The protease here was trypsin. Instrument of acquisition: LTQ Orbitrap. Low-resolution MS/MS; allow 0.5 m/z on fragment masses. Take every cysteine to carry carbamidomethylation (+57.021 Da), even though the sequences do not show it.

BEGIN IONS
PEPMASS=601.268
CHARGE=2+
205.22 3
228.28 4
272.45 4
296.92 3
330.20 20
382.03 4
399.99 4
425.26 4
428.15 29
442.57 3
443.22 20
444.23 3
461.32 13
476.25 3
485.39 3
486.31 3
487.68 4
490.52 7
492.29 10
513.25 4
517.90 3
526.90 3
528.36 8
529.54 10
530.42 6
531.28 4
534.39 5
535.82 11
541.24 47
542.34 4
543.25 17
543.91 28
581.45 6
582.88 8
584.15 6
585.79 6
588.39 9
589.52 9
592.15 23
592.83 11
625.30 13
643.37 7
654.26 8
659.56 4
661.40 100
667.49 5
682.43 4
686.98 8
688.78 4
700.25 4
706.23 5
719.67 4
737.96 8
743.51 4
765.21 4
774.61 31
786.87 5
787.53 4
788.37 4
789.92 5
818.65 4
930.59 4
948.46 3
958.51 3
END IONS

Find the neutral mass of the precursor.
Take the m/z, subtract 1.00728, multiply what remains by 2, and you get 1200.521 Da.

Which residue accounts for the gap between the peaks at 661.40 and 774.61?
The observed gap, 113.21, agrees with the residue mass of leucine or isoleucine (L/I), 113.08.

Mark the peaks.
| m/z | ion |
|---|---|
| 330.20 | b3-H3PO4 |
| 428.15 | b3 |
| 443.22 | b4-H3PO4 or y4-H2O |
| 461.32 | y4 |
| 513.25 | a4 |
| 541.24 | b4 |
| 542.34 | b4 13C |
| 592.15 | precursor-H2O++ |
| 654.26 | b5 |
| 661.40 | y6 |
| 774.61 | y7 |

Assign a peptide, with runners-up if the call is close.
S(ph)M(ox)LLLSGNDR (0.99)

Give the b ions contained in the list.
b3, b4 and b5.

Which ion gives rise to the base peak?
The ion y6 gives the peak at m/z 661.40; it corresponds to the last 6 residues (LSGNDR), charge 1+.